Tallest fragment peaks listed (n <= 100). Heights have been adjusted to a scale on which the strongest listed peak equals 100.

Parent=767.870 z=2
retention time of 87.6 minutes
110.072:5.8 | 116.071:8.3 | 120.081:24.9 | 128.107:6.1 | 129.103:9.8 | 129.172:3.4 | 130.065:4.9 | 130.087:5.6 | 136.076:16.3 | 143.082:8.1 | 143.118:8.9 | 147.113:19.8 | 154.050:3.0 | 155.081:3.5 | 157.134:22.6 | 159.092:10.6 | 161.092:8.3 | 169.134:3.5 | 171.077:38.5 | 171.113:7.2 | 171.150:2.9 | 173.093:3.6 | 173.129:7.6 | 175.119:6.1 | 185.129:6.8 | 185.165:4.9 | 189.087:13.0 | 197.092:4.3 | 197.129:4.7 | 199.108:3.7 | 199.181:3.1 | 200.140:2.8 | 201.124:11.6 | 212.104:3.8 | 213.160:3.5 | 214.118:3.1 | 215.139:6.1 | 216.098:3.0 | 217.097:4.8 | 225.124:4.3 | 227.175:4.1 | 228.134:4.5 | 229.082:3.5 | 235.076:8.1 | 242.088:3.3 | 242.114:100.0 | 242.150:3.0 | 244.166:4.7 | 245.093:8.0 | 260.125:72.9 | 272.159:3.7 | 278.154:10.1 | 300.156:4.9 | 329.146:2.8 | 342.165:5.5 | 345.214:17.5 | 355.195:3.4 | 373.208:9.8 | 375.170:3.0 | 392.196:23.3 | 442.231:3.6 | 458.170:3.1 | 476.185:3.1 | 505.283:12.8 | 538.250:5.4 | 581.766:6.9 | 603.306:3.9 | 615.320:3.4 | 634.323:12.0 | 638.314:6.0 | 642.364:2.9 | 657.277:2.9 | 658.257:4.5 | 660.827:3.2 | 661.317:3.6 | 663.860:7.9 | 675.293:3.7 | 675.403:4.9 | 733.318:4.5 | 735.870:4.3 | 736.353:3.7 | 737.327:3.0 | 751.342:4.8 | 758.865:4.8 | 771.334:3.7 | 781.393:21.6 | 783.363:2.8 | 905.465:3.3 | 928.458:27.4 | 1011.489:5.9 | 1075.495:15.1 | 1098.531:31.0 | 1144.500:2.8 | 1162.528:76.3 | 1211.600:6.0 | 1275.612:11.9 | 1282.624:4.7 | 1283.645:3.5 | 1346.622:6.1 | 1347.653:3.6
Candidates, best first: {"STAISM(ox)FFELNMK": "firm, 99%"}
Chemical formula: C68H107N15O21S2; Intensity explained: 70%; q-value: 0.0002; Precursor neutral mass: 1533.725 Da
Peak assignments:
242.114 → b3-H2O
1162.528 → y9
260.125 → b3
171.077 → b2-H2O
1098.531 → y9-CH4SO
928.458 → y7
120.081 → immonium F
392.196 → y3
157.134 → int(AI-CO)
781.393 → y6
147.113 → y1
345.214 → a4
1075.495 → y8
189.087 → b2
505.283 → y4
634.323 → y5
1275.612 → y10
201.124 → int(IS)
278.154 → y2
129.103 → y1-H2O
373.208 → b4
161.092 → a2
235.076 → int(SM(ox))
173.129 → int(IS-CO)
581.766 → y9^2+
185.129 → int(AI)
638.314 → y10^2+
130.087 → y1-NH3
538.250 → y8^2+
758.865 → parent-H2O^2+
228.134 → int(LN)
735.870 → parent-CH4SO^2+
272.159 → int(AIS)
442.231 → b5-H2O
173.093 → int(TA)
155.081 → int(TA-H2O)
355.195 → b4-H2O
375.170 → y3-NH3
200.140 → int(LN-CO)

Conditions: Organisms in this study: Caenorhabditis briggsae and Pristionchus pacificus. Sample conditions: material: whole animals (gravid adults); genotype: wild type; treatment: IgG control (rabbit IgG); time: adult; extract: immunoprecipitation. For digestion, trypsin was used. For these measurements the instrument was Q Exactive Plus and fragmentation was done by HCD.